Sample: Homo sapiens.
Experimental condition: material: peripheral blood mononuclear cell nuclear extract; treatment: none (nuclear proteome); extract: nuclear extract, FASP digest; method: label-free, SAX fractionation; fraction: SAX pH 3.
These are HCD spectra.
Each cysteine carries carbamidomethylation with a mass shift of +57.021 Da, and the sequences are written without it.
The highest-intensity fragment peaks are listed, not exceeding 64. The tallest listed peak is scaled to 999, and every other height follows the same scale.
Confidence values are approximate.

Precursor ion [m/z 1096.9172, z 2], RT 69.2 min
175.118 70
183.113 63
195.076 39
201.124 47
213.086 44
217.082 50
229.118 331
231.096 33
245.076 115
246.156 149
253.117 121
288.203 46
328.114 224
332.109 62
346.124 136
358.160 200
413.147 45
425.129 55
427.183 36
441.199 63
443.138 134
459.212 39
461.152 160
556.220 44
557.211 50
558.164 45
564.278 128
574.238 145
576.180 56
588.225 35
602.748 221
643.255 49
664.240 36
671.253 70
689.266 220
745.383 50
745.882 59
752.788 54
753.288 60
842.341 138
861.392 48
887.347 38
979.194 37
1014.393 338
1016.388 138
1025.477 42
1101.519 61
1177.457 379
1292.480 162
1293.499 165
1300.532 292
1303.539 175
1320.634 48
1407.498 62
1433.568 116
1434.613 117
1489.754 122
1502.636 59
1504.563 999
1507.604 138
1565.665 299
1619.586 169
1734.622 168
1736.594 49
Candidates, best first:
1) LDETDDPDDYGDRESGCSF, near certain
Formula: C88H125N23O41S
Calculated mass: 2191.8124 Da
Precursor error: +3.4 ppm
Bond coverage: 14 of 18
Source protein: Calpain-1 catalytic subunit (CAPN1, P07384)
Protein positions: 401-419
Species: Homo sapiens
Neutral mass: 2191.820 Da
Order taken from the database: L1-D2, G11-D12, S15-G16, S18-F19
What each peak is:
175.118 70 unassigned
183.113 63 unassigned
195.076 39 unassigned
201.124 47 a2
213.086 44 int(DP)
217.082 50 int(TD)
229.118 331 b2
231.096 33 int(ET)
245.076 115 int(DE)
246.156 149 unassigned
253.117 121 y2
288.203 46 unassigned
328.114 224 int(DDP)
332.109 62 int(TDD)
346.124 136 int(DET)
358.160 200 b3
413.147 45 y3
425.129 55 unassigned
427.183 36 unassigned
441.199 63 b4-H2O
443.138 134 int(DDPD)
459.212 39 b4
461.152 160 int(DETD)
556.220 44 b5-H2O
557.211 50 y5
558.164 45 unassigned
564.278 128 unassigned
574.238 145 b5
576.180 56 unassigned
588.225 35 unassigned
602.748 221 unassigned
643.255 49 unassigned
664.240 36 unassigned
671.253 70 b6-H2O
689.266 220 b6
745.383 50 unassigned
745.882 59 unassigned
752.788 54 y13^2+
753.288 60 y13^2+ iso1
842.341 138 y7
861.392 48 unassigned
887.347 38 unassigned
979.194 37 unassigned
1014.393 338 y9
1016.388 138 b9
1025.477 42 unassigned
1101.519 61 unassigned
1177.457 379 y10
1292.480 162 y11
1293.499 165 unassigned
1300.532 292 unassigned
1303.539 175 unassigned
1320.634 48 unassigned
1407.498 62 y12
1433.568 116 unassigned
1434.613 117 unassigned
1489.754 122 unassigned
1502.636 59 unassigned
1504.563 999 y13
1507.604 138 b13
1565.665 299 unassigned
1619.586 169 y14
1734.622 168 y15
1736.594 49 unassigned